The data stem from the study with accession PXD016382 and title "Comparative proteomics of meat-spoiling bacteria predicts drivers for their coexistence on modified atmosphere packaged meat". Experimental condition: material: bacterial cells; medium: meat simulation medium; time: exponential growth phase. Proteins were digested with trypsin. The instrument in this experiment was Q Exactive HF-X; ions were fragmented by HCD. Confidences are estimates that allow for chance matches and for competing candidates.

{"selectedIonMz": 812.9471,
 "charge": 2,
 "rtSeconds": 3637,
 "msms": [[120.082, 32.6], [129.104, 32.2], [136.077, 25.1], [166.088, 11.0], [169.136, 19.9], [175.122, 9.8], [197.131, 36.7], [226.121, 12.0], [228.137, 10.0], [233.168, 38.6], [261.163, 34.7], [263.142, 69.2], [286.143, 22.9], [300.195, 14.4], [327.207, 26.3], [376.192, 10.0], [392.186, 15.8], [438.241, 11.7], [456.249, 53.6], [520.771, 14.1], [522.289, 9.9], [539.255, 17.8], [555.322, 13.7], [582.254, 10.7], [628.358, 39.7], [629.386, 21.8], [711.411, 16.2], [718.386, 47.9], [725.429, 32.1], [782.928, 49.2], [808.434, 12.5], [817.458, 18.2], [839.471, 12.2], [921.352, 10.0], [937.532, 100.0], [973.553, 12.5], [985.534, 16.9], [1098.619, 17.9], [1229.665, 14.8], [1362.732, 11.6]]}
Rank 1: FLYDLGVVPTKEPF
Confidence: 0.80
Other candidates: FLYDIGVVPTKEPF (confidence 0.20)
Fragment assignments, taking the likeliest candidate: immonium F = 120.082 | immonium Y = 136.077 | y(1) = 166.088 | a(2) = 233.168 | b(2) = 261.163 | y(2) = 263.142 | DLG internal = 286.143 | PTK internal = 327.207 | y(3) = 392.186 | PTKE internal = 456.249 | b(4) = 539.255 | y(6) = 718.386 | b(7) = 808.434 | y(7) = 817.458 | y(9) = 973.553